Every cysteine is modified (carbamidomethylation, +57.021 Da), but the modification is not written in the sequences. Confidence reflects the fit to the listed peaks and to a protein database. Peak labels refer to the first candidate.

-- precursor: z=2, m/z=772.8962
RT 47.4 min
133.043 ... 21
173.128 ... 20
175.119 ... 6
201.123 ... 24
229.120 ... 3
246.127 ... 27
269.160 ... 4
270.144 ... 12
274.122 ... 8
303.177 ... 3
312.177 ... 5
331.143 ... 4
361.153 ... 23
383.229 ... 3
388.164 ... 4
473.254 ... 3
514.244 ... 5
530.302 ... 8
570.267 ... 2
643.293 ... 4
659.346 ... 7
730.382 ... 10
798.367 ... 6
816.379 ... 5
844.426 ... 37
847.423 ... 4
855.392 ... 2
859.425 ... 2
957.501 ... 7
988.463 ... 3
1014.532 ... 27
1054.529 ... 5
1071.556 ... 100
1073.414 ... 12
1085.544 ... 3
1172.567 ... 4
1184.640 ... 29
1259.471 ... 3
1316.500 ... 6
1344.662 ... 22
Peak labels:
y10	1071.56
y7	844.43
y11	1184.64
y9	1014.53
internal CI-CO	246.13
b2	201.12
b3	361.15
y12	1344.66
immonium C(cam)	133.04
a2	173.13
y6	730.38
internal CI	274.12
y4	530.30
y5	659.35
y8	957.50
y1	175.12
y10-NH3	1054.53
internal CIGG	388.16
internal CIG	331.14
y2	303.18
b6-H2O	570.27
Sequence: TVCIGGINAENLQR - very high
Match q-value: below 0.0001; From protein: Thiamine phosphate synthase/TenI domain-containing protein (SMACR_02265, A0A8S8ZJF8); Position in protein: 171-184; Neutral mass: 1543.778 Da; Order not fixed by the main ion series: T1-V2, N11-L12

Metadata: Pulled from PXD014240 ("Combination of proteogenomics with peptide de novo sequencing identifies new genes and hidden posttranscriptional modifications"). Sampled organism(s): Sordaria macrospora. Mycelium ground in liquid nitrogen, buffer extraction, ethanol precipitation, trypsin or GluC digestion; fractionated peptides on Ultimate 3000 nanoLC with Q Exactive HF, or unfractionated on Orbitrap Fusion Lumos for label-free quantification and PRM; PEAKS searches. Recorded for this sample: strain: R19027 (wild type); genotype: wild type; genome: PRJNA391581; material: mycelium; time: 7 days; medium: BMM liquid medium; method: trypsin digestion, pH 8. Cleaved with trypsin.